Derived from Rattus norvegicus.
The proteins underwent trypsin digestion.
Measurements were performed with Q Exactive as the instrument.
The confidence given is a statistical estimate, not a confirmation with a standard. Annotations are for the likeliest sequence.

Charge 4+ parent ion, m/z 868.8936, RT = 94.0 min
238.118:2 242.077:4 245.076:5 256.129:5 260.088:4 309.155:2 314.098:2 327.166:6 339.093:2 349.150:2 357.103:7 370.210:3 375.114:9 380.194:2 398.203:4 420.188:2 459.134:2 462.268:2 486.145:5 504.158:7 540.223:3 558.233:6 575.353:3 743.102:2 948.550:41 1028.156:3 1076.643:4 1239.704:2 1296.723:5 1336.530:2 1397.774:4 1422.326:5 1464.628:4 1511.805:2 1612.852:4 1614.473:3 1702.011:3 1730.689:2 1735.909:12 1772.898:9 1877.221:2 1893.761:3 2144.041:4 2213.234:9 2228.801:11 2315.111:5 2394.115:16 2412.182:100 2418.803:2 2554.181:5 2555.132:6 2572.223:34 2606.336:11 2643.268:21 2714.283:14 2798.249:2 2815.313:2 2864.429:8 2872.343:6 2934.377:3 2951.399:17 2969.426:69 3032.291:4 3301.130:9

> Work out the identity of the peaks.
int(PGT-H2O) at 238.118, b3-H2O at 242.077, int(DE) at 245.076, int(PGT) at 256.129, b3 at 260.088, int(PGTA) at 327.166, b4-H2O at 357.103, b4 at 375.114, int(PGTAA) at 398.203, y4 at 462.268, b5-H2O at 486.145, b5 at 504.158, int(PGTAAC[Carbamidomethyl]) at 558.233, y5 at 575.353, y8 at 948.550, y9 at 1076.643, y10 at 1239.704, y11 at 1296.723, y12 at 1397.774, y13 at 1511.805, y14 at 1612.852, y15 at 1772.898, y18 at 2144.041, y20 at 2315.111, y21 at 2412.182, y22-H2O at 2554.181, y22-NH3 at 2555.132, y22 at 2572.223, y23 at 2643.268, y24 at 2714.283, y25-NH3 at 2798.249, y25 at 2815.313, y26 at 2872.343, y27-H2O at 2951.399, y27 at 2969.426

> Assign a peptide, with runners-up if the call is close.
DGSDEPGTAAC[Carbamidomethyl]PNGSFHC[Carbamidomethyl]TNTGYKPLYILSSR (0.99)

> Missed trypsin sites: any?
Zero missed sites.

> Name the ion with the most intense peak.
The ion at m/z 2412.182 is y21, corresponding to the last 21 residues (PNGSFHCTNTGYKPLYILSSR), charge 1+.